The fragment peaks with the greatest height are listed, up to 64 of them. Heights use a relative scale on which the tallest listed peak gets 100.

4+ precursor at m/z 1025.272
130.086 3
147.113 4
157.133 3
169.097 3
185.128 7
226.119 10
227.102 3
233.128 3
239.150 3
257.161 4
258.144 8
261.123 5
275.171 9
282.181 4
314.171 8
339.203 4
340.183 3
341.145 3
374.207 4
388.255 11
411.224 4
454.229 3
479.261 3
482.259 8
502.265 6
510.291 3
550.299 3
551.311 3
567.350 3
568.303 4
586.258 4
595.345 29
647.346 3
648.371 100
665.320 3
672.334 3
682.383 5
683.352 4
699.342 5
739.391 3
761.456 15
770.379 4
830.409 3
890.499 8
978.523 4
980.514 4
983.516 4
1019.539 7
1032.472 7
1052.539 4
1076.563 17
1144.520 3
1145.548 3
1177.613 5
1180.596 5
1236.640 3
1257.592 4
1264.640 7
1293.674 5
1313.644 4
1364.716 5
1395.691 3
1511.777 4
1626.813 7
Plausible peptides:
1. LAEPAISGGQQQLAFDPQLGTAPEIAVMSTGEEIPYLQK | 99%
Formula: C182H289N45O60S
Share of listed intensity explained: 81%
Protein match: Odontogenic ameloblast-associated protein (ODAM, A1E959)
Measured neutral mass: 4097.059 Da
Order taken from the database: L1-A2, G9-Q11, P17-V27, P35-Y36
Assigned peaks:
147.113	y1
275.171	y2
388.255	y3
648.371	y5
761.456	y6
890.499	y7
1019.539	y8
1076.563	y9
1177.613	y10
1264.640	y11
1395.691	y12
1236.640	y23^2+
185.128	b2
314.171	b3
411.224	b4
482.259	b5
595.345	b6
682.383	b7
739.391	b8
1052.539	b11
1180.596	b12
1293.674	b13
1364.716	b14
1511.777	b15
1626.813	b16
130.086	y1-NH3
257.161	y2-H2O
258.144	y2-NH3
157.133	a2
567.350	a6
169.097	int(PA)
226.119	int(PQ)
227.102	int(EP)
233.128	int(PY-CO)
261.123	int(PY)
282.181	int(PAI)
339.203	int(PQL)
341.145	int(DPQ)
374.207	int(IPY)
454.229	int(DPQL)
502.265	int(PYLQ)
510.291	int(PEIAV)

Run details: The sample comes from Homo sapiens. The peptide ions were fragmented by HCD.